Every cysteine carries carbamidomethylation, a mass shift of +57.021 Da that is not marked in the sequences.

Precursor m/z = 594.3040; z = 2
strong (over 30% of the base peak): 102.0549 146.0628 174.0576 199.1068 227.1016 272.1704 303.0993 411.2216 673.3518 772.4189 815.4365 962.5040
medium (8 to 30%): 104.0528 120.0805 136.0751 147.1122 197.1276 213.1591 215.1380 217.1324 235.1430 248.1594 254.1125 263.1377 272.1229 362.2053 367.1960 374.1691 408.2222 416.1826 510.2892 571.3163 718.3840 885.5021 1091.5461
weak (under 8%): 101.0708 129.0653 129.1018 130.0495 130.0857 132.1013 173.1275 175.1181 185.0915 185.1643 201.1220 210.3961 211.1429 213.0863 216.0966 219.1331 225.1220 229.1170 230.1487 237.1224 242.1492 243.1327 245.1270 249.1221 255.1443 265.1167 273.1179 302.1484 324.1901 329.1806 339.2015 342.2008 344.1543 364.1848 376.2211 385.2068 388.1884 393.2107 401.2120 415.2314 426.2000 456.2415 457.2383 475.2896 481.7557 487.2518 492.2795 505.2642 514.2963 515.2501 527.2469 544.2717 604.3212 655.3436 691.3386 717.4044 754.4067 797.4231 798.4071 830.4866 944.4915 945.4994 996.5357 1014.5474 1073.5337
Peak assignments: {"y1 +K": 147.1122, "y2 +T": 248.1594, "y3 +Y": 411.2216, "y4 +V": 510.2892, "y5 +Y": 673.3518, "y6 +V": 772.4189, "y7 +I": 885.5021, "y8 +E": 1014.5474, "b1 +[+42.0106]-M": 174.0576, "b2 +E": 303.0993, "b3 +I": 416.1826, "b4 +V": 515.2501, "y1-H2O": 129.1018, "y1-NH3": 130.0857, "y2-H2O": 230.1487, "y3-H2O": 393.2107, "y4-H2O": 492.2795, "y5-H2O": 655.3436, "y6-H2O": 754.4067, "y8-H2O": 996.5357, "a1": 146.0628, "a3": 388.1884, "int. EIV-H2O": 324.1901, "int. EIV": 342.2008, "int. VYV": 362.2053, "int. VYT": 364.1848, "int. IVY": 376.2211, "int. YVY": 426.2000, "int. IVYV": 475.2896, "int. EIVY": 505.2642, "int. YVYT": 527.2469, "E immonium": 102.0549, "M immonium": 104.0528, "Y immonium": 136.0751}
Peptide candidates:
#1 [+42.0106]-MEIVYVYTK, firm, 99%
Backbone bonds with an ion: 8 of 8
From protein: Dynein intermediate chain 3, ciliary-like (LOC116288714, A0A6P8HFM6)
Stretches of unproven order: none

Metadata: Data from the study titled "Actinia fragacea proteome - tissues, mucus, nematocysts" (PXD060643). Taxon: Actinia fragacea. Experimental condition: extract: SDT buffer protein extract, trypsin digest. The digesting enzyme was trypsin. The mass spectrometer was Q Exactive HF.